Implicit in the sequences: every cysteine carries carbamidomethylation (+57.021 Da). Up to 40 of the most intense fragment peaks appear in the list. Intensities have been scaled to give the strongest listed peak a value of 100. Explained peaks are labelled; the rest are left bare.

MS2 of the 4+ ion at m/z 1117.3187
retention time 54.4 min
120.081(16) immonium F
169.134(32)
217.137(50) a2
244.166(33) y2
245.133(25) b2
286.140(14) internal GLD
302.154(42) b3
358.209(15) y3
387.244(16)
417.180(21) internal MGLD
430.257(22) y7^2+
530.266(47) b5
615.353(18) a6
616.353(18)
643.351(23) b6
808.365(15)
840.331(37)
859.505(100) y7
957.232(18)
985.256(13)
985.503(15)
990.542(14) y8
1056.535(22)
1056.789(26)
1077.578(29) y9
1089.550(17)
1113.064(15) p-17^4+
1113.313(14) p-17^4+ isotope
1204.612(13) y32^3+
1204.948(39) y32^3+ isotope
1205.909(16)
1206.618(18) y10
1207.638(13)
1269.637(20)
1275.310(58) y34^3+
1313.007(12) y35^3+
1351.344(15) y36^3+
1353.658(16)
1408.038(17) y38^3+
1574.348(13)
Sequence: IMGLDLPDGGHLTHGYMSDVKRISATSIFFESMPYKLNPK
Probability correct: 90%
Other possibilities: none in contention
Modified residues: none
Molecular formula: C201H313N51O58S3
Calculated monoisotopic mass: 4465.2273 Da
Intensity explained: 68%
Backbone bonds with an ion: 12 of 39
Order not fixed by the main ion series: I1-M2, P7-D8, G9-F30, P34-L37, P39-K40

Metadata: The origin of the sample is Homo sapiens. Peptides were generated by digestion with trypsin. Fragmentation was done with HCD.